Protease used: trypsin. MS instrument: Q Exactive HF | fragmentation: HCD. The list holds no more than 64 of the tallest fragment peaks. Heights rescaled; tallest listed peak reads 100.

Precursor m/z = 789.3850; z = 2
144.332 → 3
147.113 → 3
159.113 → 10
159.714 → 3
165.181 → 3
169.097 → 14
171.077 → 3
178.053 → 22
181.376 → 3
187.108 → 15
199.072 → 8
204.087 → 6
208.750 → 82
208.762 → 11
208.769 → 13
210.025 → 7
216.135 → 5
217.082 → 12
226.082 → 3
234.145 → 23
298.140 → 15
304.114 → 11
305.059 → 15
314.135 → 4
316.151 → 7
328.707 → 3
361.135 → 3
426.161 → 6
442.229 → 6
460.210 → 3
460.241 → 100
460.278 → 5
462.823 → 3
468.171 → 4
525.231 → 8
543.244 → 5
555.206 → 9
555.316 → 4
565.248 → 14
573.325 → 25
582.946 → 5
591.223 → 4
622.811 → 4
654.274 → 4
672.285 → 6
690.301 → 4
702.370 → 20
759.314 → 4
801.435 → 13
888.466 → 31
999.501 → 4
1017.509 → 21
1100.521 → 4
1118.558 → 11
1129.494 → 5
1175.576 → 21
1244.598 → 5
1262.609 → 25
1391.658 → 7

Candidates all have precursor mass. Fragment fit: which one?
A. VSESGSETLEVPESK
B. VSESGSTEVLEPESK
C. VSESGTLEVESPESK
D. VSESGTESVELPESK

D, VSESGTESVELPESK. Matched ions (b and y): 11 for A, 12 for B, 11 for C and 16 for D.

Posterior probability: 0.99
Peak labels: y1 = 147.113, a2 = 159.113, b2-H2O = 169.097, b2 = 187.108, int SE-H2O = 199.072, y2-H2O = 216.135, int SE = 217.082, y2 = 234.145, b3-H2O = 298.140, int SES = 304.114, int PES = 314.135, b3 = 316.151, int SESG = 361.135, y4-H2O = 442.229, b5 = 460.210, y4 = 460.241, b6-H2O = 543.244, y5-H2O = 555.316, y5 = 573.325, y12-H2O++ = 622.811, b7-H2O = 672.285, b7 = 690.301, y6 = 702.370, b8-H2O = 759.314, y7 = 801.435, y8 = 888.466, y9-H2O = 999.501, y9 = 1017.509, b11-H2O = 1100.521, y10 = 1118.558, y11 = 1175.576, y12-H2O = 1244.598, y12 = 1262.609, y13 = 1391.658